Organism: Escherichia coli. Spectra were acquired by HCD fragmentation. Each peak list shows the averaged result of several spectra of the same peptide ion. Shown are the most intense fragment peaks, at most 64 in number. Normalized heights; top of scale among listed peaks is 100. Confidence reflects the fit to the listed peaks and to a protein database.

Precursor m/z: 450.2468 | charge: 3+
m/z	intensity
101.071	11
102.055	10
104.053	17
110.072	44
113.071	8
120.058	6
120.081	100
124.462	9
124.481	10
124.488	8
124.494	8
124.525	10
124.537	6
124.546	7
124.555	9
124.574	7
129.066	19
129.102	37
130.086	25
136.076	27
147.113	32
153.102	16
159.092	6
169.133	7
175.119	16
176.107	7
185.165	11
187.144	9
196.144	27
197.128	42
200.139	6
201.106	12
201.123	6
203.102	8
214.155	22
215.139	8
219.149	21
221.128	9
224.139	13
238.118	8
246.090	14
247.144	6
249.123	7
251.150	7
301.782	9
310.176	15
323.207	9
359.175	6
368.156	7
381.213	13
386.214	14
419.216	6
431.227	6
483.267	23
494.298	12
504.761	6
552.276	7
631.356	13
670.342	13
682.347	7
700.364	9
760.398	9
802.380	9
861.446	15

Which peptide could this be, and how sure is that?
QIVFTEHLAYK 99%

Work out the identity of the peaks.
147.113 -> y1, 310.176 -> y2, 381.213 -> y3, 494.298 -> y4, 631.356 -> y5, 760.398 -> y6, 861.446 -> y7, 431.227 -> y7^2, 504.761 -> y8^2, 129.102 -> y1-H2O, 130.086 -> y1-NH3, 224.139 -> b2-H2O, 323.207 -> b3-H2O, 700.364 -> b6-H2O, 419.216 -> b7-H2O^2, 101.071 -> a1, 214.155 -> a2, 219.149 -> int VF-CO, 221.128 -> int FT-CO, 247.144 -> int VF, 249.123 -> int FT, 251.150 -> int HL, 368.156 -> int TEH, 102.055 -> Imm-E, 110.072 -> Imm-H, 120.081 -> Imm-F, 136.076 -> Imm-Y

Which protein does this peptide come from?
Dihydroneopterin triphosphate diphosphatase (nudB, P0AFC0), residues 112 to 122.

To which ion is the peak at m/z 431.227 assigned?
What appears at m/z 431.227 is y7^2, namely the last 7 residues (TEHLAYK), charge 2+.

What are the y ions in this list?
y1, y2, y3, y4, y5, y6, y7 and y8.